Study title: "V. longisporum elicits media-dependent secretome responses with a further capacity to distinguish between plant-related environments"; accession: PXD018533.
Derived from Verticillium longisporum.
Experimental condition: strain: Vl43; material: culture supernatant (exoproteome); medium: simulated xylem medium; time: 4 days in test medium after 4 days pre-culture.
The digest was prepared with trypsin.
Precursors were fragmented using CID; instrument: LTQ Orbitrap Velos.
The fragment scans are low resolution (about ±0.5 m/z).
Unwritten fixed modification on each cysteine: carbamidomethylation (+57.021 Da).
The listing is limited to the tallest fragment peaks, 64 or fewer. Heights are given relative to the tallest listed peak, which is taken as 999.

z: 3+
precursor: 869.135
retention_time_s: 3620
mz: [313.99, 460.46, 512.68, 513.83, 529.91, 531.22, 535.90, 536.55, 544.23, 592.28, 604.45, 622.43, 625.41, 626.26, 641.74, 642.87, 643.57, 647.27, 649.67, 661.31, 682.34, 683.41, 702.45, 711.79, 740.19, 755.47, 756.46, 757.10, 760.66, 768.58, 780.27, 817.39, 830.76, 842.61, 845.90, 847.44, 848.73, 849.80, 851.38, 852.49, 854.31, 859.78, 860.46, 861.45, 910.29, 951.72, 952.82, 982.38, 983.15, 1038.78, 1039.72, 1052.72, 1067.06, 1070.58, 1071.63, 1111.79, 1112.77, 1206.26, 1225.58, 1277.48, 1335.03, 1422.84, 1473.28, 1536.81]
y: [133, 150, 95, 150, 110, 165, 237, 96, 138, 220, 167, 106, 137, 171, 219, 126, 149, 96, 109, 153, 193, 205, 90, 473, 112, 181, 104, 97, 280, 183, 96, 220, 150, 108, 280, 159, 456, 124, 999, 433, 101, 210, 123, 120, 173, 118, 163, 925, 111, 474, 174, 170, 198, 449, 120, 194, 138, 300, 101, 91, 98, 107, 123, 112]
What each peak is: 859.78 is y8, 1070.58 is y10 +PN, 535.90 is y10^2+, 755.47 is y15^2+, 848.73 is y17^2+ +EG, 982.38 is y20^2+ +PAV, 1038.78 is y21^2+ +I, 643.57 is b6, 1422.84 is b15, 711.79 is b15^2+, 768.58 is b16^2+ +I, 817.39 is b17^2+ +P, 842.61 is y8-NH3, 1052.72 is y10-H2O, 625.41 is b6-H2O, 1071.63 is y10 iso1
ID: VDESVIPAVEGGGIVIPNPNPLSGFK
How sure: 90%
Theoretical neutral mass: 2604.3799 Da
Matched intensity: 36%